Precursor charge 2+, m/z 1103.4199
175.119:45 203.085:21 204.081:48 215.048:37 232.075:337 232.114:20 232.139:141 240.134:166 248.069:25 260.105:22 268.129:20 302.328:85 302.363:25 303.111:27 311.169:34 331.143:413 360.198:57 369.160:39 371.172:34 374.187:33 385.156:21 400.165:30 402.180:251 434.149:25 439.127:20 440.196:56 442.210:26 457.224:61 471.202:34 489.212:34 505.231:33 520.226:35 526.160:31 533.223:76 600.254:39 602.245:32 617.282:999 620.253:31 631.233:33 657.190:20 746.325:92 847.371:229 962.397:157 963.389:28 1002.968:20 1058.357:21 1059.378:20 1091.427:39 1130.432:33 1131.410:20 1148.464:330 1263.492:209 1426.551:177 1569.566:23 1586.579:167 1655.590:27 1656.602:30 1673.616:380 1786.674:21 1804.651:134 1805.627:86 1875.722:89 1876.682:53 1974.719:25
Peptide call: AC[+57.0215]VAMSC[+57.0215]YDGEDTEPC[+57.0215]QGR
How sure: secure, 99%
Competing matches: none found
Modifications: carbamidomethylation on C2, carbamidomethylation on C7 and carbamidomethylation on C16
Formula: C85H132N26O35S4
Measured neutral mass: 2204.825 Da
Order not shown by the fragments: A1-C2, G10-E11
Peak labels:
617.282 → y5
331.143 → b3
1673.616 → y14
232.075 → b2
1148.464 → y10
402.180 → b4
847.371 → y7
1263.492 → y11
1426.551 → y12
1586.579 → y13
962.397 → y8
232.139 → y2
1804.651 → y15
746.325 → y6
533.223 → b5
360.198 → y3
204.081 → a2
175.119 → y1
600.254 → y5-NH3
520.226 → y4
374.187 → a4
602.245 → b6-H2O
620.253 → b6
526.160 → internal-SC[+57.0215]YD
1656.602 → y14-NH3
1655.590 → y14-H2O
248.069 → internal-SC[+57.0215]
1569.566 → y13-NH3
260.105 → internal-C[+57.0215]V
203.085 → internal-AM
439.127 → internal-C[+57.0215]YD
1059.378 → y18-NH3++

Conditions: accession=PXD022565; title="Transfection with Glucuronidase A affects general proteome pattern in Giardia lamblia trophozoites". Organism(s): Giardia duodenalis assemblage B. Sample conditions: strain: WBC6; material: trophozoites; genotype: wild type (untransfected); medium: modified TYI-S-33. Protease for the digest: trypsin. Fragment spectra were generated by HCD and measured on Q Exactive HF.